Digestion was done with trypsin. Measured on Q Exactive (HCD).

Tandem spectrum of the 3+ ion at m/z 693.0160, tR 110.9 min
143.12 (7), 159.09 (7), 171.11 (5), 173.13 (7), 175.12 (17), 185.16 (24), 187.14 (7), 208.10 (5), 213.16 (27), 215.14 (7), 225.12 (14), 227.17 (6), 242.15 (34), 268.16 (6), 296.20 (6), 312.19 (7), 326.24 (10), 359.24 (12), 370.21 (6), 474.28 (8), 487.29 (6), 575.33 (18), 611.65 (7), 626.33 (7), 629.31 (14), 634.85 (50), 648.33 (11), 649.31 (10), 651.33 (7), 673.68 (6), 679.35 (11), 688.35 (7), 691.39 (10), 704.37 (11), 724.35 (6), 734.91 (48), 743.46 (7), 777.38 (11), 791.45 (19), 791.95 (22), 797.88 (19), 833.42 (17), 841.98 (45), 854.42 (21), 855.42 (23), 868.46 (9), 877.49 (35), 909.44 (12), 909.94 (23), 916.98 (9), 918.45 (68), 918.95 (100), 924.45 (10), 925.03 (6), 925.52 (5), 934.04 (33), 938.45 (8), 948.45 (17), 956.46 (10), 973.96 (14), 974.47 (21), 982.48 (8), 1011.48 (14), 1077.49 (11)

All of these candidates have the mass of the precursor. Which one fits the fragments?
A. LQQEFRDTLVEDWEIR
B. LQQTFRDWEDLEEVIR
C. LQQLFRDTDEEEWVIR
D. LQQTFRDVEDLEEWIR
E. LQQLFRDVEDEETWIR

E, LQQLFRDVEDEETWIR. Matching the b and y ions to the spectrum gives 6 for A, 6 for B, 8 for C, 7 for D and 14 for E.

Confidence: 99%
Ions assigned:
m/z 159.09: imm(W)
m/z 175.12: y1
m/z 225.12: b2-NH3
m/z 242.15: b2
m/z 370.21: b3
m/z 474.28: y3
m/z 575.33: y4
m/z 704.37: y5
m/z 724.35: y11(2+)
m/z 797.88: y12(2+)
m/z 833.42: y6
m/z 854.42: y13(2+)
m/z 909.44: y14-H2O(2+)
m/z 909.94: y14-NH3(2+)
m/z 918.45: y14(2+)
m/z 918.95: y14(2+) M+1
m/z 948.45: y7
m/z 973.96: y15-NH3(2+)
m/z 974.47: y15-NH3(2+) M+1
m/z 982.48: y15(2+)
m/z 1077.49: y8